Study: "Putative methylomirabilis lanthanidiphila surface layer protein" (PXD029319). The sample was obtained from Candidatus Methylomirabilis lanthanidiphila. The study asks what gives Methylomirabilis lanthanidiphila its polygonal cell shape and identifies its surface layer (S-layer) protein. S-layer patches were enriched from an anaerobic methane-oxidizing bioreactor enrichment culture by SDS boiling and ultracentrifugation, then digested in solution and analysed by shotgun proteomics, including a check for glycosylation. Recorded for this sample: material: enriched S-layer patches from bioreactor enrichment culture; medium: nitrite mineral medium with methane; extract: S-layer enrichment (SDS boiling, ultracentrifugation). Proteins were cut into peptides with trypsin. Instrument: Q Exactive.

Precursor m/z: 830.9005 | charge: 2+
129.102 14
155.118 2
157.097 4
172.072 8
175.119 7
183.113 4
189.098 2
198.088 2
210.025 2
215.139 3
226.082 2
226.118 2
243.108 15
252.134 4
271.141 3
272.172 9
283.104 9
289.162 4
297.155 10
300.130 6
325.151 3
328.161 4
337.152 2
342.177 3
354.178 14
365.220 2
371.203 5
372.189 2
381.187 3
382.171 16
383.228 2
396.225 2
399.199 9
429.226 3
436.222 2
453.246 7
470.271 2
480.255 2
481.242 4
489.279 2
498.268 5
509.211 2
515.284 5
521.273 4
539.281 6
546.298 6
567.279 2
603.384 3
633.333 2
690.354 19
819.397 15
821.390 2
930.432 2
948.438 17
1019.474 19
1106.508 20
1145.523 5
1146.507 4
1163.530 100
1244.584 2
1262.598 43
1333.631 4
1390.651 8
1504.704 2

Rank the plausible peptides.
GVNGAVGSAEEGSGSINR
Estimated confidence: 0.99

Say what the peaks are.
* 129.102 = a2
* 157.097 = b2
* 172.072 = int. NG
* 175.119 = y1
* 243.108 = int. NGA
* 271.141 = b3
* 289.162 = y2
* 328.161 = b4
* 342.177 = int. VNGA
* 371.203 = a5
* 372.189 = int. GSIN
* 381.187 = b5-H2O
* 382.171 = b5-NH3
* 399.199 = b5
* 470.271 = a6
* 480.255 = b6-H2O
* 481.242 = b6-NH3
* 489.279 = y4
* 498.268 = b6
* 546.298 = y5
* 633.333 = y6
* 690.354 = y7
* 819.397 = y8
* 930.432 = y9-H2O
* 948.438 = y9
* 1019.474 = y10
* 1106.508 = y11
* 1145.523 = y12-H2O
* 1146.507 = y12-NH3
* 1163.530 = y12
* 1244.584 = y13-H2O
* 1262.598 = y13
* 1333.631 = y14
* 1390.651 = y15
* 1504.704 = y16